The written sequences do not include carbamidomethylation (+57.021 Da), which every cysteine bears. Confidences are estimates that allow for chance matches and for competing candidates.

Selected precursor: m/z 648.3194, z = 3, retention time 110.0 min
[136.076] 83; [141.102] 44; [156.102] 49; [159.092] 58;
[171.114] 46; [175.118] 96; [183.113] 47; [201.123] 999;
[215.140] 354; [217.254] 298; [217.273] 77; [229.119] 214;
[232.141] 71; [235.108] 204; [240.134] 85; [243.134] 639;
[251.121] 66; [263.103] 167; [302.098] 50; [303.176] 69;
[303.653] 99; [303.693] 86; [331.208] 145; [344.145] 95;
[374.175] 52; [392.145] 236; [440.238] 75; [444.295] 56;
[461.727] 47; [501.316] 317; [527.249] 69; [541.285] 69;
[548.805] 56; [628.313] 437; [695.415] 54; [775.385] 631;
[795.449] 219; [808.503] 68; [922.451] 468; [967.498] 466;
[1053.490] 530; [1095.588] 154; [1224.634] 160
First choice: DIDFEVEKGDFFGIVGR
Est. probability: 90%
Mods: none; Molecular formula: C89H131N21O28; Precursor mass error: -5.6 ppm; Share of listed intensity explained: 39%; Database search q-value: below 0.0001; Protein match: ABC transporter ATP-binding protein (rgpDc, O82876); Residues: 49-65; Organism: Streptococcus mutans; Order taken from the database: D1-I2, F4-V6, G9-D10
Assigned peaks: a2 = 201.12; y9 = 967.50; y5 = 501.32; int. DFE = 392.15; y7 = 795.45; b2 = 229.12; y11 = 1224.63; y10 = 1095.59; y3 = 331.21; y1 = 175.12; b3 = 344.15; y2 = 232.14; y4 = 444.30

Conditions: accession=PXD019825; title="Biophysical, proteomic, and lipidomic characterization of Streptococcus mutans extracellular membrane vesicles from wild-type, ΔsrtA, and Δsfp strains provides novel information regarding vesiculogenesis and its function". This sample is of Streptococcus mutans serotype C origin. The sample: material: cytoplasmic membrane; medium: Terleckyj defined medium; genotype: wild type. Protease used: trypsin. Note that the instrument was Q Exactive HF.